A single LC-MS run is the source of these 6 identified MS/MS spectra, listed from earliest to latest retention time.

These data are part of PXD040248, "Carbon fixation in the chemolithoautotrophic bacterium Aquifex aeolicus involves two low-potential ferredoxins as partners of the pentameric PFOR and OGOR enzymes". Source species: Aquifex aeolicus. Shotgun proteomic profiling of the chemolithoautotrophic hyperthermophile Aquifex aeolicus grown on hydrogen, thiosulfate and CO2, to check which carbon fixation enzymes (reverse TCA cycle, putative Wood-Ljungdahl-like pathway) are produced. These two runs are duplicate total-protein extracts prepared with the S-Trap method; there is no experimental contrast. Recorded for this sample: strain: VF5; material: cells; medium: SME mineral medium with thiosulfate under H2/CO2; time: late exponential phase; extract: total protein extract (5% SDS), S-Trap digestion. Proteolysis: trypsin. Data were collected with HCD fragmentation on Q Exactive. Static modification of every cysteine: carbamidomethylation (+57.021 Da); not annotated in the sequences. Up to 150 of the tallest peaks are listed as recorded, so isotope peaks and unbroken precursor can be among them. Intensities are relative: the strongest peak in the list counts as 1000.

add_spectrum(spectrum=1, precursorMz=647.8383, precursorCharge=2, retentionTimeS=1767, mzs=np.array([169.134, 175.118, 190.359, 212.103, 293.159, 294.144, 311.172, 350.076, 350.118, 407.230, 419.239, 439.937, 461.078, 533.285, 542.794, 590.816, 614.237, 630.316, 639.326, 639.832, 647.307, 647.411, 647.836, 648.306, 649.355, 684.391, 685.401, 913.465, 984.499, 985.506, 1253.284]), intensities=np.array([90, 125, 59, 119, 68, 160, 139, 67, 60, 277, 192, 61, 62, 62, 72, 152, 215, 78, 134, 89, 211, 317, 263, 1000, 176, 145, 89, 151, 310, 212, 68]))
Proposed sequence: NPVANDHKPFR
Match confidence: 99%
Elemental formula: C57H87N19O16
Bond coverage: 7 of 10
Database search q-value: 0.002
Protein match: Porin (aq_1862, O67714)
Taxon: Aquifex aeolicus
Neutral mass: 1293.662 Da
Matched peaks: 175.12 = y1+ | 212.10 = b2+ | 293.16 = b3-H2O+ | 294.14 = b3-NH3+ | 311.17 = b3+ | 419.24 = y3+ | 533.29 = y9-H2O++ | 590.82 = y10++ | 639.33 = prec-NH3++ | 639.83 = prec-NH3++ isotope | 647.84 = prec++ | 684.39 = y5+ | 913.47 = y7+ | 984.50 = y8+ | 985.51 = y8+ isotope

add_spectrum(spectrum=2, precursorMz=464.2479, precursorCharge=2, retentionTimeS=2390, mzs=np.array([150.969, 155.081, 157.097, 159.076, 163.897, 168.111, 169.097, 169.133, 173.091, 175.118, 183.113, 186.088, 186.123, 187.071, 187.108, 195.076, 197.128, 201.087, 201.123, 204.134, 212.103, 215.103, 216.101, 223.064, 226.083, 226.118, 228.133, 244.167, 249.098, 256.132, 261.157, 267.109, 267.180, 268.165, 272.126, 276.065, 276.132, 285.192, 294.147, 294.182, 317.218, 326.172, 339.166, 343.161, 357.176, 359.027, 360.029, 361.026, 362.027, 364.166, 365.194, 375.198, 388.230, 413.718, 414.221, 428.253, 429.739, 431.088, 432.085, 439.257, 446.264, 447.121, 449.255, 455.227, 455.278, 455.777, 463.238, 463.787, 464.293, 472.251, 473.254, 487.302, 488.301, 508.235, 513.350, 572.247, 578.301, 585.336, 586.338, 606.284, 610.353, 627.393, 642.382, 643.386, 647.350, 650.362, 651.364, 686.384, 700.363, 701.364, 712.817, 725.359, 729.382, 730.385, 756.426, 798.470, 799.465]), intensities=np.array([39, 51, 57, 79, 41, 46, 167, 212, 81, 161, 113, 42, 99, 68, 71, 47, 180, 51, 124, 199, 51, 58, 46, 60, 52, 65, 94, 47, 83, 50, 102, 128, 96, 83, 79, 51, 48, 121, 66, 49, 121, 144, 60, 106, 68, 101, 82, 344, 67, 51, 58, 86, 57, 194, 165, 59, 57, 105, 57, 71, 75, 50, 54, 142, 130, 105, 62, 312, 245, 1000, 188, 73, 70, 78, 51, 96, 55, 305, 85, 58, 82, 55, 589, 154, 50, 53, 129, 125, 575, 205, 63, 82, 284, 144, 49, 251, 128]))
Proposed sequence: AGVDLPNNK
Match confidence: 99%
Elemental formula: C39H66N12O14
Bond coverage: 5 of 8
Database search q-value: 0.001
Protein match: Small ribosomal subunit protein uS13 (rpsM, O66486)
Taxon: Aquifex aeolicus
Neutral mass: 926.481 Da
Matched peaks: 228.13 = b3+ | 261.16 = y2+ | 272.13 = int. GVD | 326.17 = int. DLP | 343.16 = b4+ | 375.20 = y3+ | 455.23 = y4-NH3+ | 472.25 = y4+ | 473.25 = y4+ isotope | 585.34 = y5+ | 586.34 = y5+ isotope | 700.36 = y6+ | 701.36 = y6+ isotope

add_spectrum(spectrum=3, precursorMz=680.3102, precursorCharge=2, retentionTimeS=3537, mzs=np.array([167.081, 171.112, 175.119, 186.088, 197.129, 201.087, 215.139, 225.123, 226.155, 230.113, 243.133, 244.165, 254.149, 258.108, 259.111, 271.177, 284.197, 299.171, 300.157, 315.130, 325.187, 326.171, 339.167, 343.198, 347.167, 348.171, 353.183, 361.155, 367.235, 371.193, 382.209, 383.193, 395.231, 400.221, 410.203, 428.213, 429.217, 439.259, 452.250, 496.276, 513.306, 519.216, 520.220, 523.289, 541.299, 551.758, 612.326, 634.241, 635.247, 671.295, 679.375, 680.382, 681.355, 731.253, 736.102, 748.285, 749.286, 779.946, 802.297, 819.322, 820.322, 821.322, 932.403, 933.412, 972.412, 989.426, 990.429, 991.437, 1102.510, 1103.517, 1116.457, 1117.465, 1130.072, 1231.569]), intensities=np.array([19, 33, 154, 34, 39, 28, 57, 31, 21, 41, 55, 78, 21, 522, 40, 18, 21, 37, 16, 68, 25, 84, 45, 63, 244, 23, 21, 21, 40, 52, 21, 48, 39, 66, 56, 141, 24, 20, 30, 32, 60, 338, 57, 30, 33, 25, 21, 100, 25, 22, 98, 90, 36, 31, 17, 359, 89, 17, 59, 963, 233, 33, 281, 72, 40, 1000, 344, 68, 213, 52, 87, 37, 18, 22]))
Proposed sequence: GAELGIANDGDGDR
Match confidence: 99%
Elemental formula: C53H86N18O24
Bond coverage: 9 of 13
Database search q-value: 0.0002
Protein match: Phosphoglucomutase/phosphomannomutase (pmu, O66791)
Taxon: Aquifex aeolicus
Neutral mass: 1358.606 Da
Matched peaks: 171.11 = int. LG | 175.12 = y1+ | 186.09 = int. AN | 201.09 = int. AE | 215.14 = int. EL-CO | 225.12 = int. EL-H2O | 230.11 = a3+ | 243.13 = int. EL | 258.11 = b3+ | 259.11 = b3+ isotope | 284.20 = int. LGI | 299.17 = int. IAN | 300.16 = int. ELG | 343.20 = a4+ | 347.17 = y3+ | 348.17 = y3+ isotope | 353.18 = b4-H2O+ | 371.19 = b4+ | 400.22 = a5+ | 410.20 = b5-H2O+ | 428.21 = b5+ | 429.22 = b5+ isotope | 513.31 = a6+ | 519.22 = y5+ | 520.22 = y5+ isotope | 523.29 = b6-H2O+ | 541.30 = b6+ | 551.76 = y11++ | 634.24 = y6+ | 635.25 = y6+ isotope | 731.25 = y7-NH3+ | 748.29 = y7+ | 749.29 = y7+ isotope | 802.30 = y8-NH3+ | 819.32 = y8+ | 820.32 = y8+ isotope | 821.32 = y8+ 2nd isotope | 932.40 = y9+ | 933.41 = y9+ isotope | 989.43 = y10+ | 990.43 = y10+ isotope | 991.44 = y10+ 2nd isotope | 1102.51 = y11+ | 1103.52 = y11+ isotope

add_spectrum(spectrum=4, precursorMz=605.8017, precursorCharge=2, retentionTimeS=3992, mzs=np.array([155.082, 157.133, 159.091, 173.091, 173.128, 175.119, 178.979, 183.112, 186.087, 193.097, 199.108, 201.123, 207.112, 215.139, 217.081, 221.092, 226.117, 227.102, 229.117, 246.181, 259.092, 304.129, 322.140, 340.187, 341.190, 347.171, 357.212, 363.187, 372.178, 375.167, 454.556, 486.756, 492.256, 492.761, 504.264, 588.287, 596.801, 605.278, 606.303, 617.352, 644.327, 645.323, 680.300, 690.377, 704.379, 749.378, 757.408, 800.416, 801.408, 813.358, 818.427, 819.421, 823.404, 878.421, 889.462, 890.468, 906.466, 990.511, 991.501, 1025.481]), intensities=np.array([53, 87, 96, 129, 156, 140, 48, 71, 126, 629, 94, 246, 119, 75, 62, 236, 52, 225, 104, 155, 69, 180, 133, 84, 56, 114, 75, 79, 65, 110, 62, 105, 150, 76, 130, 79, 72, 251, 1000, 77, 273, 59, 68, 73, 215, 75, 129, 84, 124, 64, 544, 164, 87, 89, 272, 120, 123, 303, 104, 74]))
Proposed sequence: GYTANSLEEVK
Match confidence: 99%
Elemental formula: C52H83N13O20
Bond coverage: 7 of 10
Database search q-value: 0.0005
Protein match: Thiamine-phosphate synthase 1 (thiE1, O66833)
Taxon: Aquifex aeolicus
Neutral mass: 1209.589 Da
Matched peaks: 155.08 = int. TA-H2O | 173.09 = int. TA | 173.13 = int. SL-CO | 183.11 = int. SL-H2O | 186.09 = int. AN | 193.10 = a2+ | 201.12 = int. SL | 221.09 = b2+ | 229.12 = int. EV | 246.18 = y2+ | 259.09 = int. EE | 304.13 = b3-H2O+ | 322.14 = b3+ | 357.21 = y3-H2O+ | 372.18 = int. LEE | 375.17 = b4-H2O+ | 486.76 = y9-H2O++ | 504.26 = y4+ | 596.80 = prec-H2O++ | 617.35 = y5+ | 704.38 = y6+ | 800.42 = y7-H2O+ | 801.41 = y7-NH3+ | 818.43 = y7+ | 889.46 = y8+ | 890.47 = y8+ isotope | 990.51 = y9+

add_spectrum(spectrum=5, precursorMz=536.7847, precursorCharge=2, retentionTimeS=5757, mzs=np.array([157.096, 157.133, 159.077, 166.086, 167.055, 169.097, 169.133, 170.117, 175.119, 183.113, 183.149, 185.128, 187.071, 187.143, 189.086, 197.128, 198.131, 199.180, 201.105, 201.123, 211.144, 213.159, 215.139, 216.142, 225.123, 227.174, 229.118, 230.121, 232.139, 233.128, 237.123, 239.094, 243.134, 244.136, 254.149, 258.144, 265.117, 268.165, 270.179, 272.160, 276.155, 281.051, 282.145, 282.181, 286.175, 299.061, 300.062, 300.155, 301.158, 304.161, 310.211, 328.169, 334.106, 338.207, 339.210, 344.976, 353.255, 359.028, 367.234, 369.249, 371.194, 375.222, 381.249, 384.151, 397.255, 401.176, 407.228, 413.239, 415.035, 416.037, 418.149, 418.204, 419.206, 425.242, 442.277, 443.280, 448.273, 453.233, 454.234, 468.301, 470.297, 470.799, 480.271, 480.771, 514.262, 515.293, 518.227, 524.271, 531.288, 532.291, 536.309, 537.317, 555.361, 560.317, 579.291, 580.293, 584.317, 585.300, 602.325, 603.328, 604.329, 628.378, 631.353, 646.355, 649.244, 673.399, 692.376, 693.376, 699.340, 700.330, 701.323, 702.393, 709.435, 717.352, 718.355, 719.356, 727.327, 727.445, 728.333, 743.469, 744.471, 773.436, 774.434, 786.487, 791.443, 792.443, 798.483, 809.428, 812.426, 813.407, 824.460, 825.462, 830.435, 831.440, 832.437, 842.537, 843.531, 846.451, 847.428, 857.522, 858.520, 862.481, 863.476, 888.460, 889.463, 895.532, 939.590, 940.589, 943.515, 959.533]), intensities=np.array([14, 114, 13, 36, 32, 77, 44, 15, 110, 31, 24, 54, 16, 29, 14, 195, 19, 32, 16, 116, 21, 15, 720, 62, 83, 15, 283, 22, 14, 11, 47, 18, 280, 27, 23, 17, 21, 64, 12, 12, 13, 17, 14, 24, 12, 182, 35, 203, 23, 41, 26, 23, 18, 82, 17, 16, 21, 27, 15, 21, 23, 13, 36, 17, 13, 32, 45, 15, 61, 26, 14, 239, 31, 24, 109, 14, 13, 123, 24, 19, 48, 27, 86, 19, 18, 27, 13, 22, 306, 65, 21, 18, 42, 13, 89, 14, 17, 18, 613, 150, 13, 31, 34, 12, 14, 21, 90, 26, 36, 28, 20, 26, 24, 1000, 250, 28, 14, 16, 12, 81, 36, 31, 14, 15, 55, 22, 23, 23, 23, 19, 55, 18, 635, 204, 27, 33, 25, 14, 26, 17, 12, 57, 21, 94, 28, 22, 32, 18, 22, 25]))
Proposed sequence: ELLDALNER
Match confidence: 99%
Elemental formula: C45H77N13O17
Bond coverage: 8 of 8
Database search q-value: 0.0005
Neutral mass: 1071.555 Da
Matched peaks: 157.13 = int. AL-CO | 159.08 = int. DA-CO | 175.12 = y1+ | 185.13 = int. AL | 187.07 = int. DA | 199.18 = int. LL-CO | 201.12 = int. LD-CO | 215.14 = a2+ | 216.14 = a2+ isotope | 225.12 = b2-H2O+ | 227.17 = int. LL | 229.12 = int. LD | 230.12 = int. LD isotope | 243.13 = b2+ | 244.14 = b2+ isotope | 300.16 = int. LDA | 301.16 = int. LDA isotope | 304.16 = y2+ | 338.21 = b3-H2O+ | 339.21 = b3-H2O+ isotope | 401.18 = y3-NH3+ | 413.24 = int. LLDA | 418.20 = y3+ | 419.21 = y3+ isotope | 453.23 = b4-H2O+ | 454.23 = b4-H2O+ isotope | 514.26 = y4-NH3+ | 524.27 = b5-H2O+ | 531.29 = y4+ | 532.29 = y4+ isotope | 584.32 = y5-H2O+ | 585.30 = y5-NH3+ | 602.33 = y5+ | 603.33 = y5+ isotope | 604.33 = y5+ 2nd isotope | 699.34 = y6-H2O+ | 700.33 = y6-NH3+ | 717.35 = y6+ | 718.36 = y6+ isotope | 719.36 = y6+ 2nd isotope | 812.43 = y7-H2O+ | 813.41 = y7-NH3+ | 830.44 = y7+ | 831.44 = y7+ isotope | 832.44 = y7+ 2nd isotope | 943.52 = y8+

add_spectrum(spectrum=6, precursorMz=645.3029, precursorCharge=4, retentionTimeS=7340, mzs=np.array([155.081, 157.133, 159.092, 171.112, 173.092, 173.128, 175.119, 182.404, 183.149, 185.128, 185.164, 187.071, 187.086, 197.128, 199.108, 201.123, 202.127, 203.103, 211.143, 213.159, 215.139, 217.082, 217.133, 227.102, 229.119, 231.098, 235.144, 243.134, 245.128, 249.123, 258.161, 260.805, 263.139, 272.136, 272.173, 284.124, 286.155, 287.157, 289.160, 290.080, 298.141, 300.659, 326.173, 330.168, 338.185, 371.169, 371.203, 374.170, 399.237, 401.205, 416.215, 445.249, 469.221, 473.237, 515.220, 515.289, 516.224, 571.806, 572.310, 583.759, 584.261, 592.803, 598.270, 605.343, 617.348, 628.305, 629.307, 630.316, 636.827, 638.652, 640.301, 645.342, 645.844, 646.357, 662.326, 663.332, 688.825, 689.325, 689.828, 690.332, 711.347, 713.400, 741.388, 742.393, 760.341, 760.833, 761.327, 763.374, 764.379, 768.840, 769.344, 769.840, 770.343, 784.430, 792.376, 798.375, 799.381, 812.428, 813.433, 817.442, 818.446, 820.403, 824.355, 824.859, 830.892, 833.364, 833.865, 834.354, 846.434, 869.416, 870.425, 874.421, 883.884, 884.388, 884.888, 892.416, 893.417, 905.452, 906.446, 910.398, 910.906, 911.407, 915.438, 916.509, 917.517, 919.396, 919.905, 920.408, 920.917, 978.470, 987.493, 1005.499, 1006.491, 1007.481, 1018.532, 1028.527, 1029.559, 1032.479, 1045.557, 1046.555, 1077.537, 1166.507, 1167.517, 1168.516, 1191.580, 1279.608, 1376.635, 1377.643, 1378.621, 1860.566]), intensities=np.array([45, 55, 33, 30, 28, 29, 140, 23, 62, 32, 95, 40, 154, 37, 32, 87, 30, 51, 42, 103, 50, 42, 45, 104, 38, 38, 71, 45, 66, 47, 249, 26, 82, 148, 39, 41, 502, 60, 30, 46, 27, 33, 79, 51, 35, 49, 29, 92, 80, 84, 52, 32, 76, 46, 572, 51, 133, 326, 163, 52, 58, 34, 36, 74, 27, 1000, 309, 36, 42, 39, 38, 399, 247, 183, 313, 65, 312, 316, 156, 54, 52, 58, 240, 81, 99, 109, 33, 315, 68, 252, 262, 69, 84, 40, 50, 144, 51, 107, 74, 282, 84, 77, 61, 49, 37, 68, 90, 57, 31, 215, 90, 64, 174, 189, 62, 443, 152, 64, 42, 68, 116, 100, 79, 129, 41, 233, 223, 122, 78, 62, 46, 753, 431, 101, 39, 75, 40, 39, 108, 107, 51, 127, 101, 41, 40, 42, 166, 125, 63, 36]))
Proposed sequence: RN[Deamidated]GADIIATECPLCHASLEMYR
Match confidence: 99%
Elemental formula: C107H172N32O36S3
Bond coverage: 17 of 21
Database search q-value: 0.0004
Protein match: Heterodisulfide reductase subunit B (hdrB, O66718)
Taxon: Aquifex aeolicus
Neutral mass: 2577.182 Da
Matched peaks: 175.12 = y1+ | 272.14 = b2+ | 330.17 = int. SLE | 338.19 = y2+ | 371.20 = b7++ | 401.21 = int. ASLE | 469.22 = y3+ | 515.22 = b5+ | 516.22 = b5+ isotope | 583.76 = y9++ | 584.26 = y9++ isotope | 598.27 = y4+ | 628.31 = b6+ | 629.31 = b6+ isotope | 630.32 = b6+ 2nd isotope | 640.30 = y10++ | 688.83 = y11++ | 689.33 = y11++ isotope | 689.83 = y11++ 2nd isotope | 690.33 = y11++ 3rd isotope | 711.35 = y5+ | 741.39 = b7+ | 742.39 = b7+ isotope | 768.84 = y12++ | 769.34 = y12++ isotope | 769.84 = y12++ 2nd isotope | 770.34 = y12++ 3rd isotope | 784.43 = a8+ | 798.38 = y6+ | 799.38 = y6+ isotope | 812.43 = b8+ | 813.43 = b8+ isotope | 824.36 = y13-H2O++ | 824.86 = y13-H2O++ isotope | 833.36 = y13++ | 833.87 = y13++ isotope | 869.42 = y7+ | 870.43 = y7+ isotope | 883.88 = y14++ | 884.39 = y14++ isotope | 884.89 = y14++ 2nd isotope | 910.40 = y15-H2O++ | 910.91 = y15-NH3++ | 911.41 = y15-NH3++ isotope | 919.40 = y15++ | 919.91 = y15++ isotope | 920.41 = y15++ 2nd isotope | 920.92 = y15++ 3rd isotope | 1032.48 = y17++ | 1166.51 = y9+ | 1167.52 = y9+ isotope | 1168.52 = y9+ 2nd isotope | 1279.61 = y10+ | 1376.64 = y11+ | 1377.64 = y11+ isotope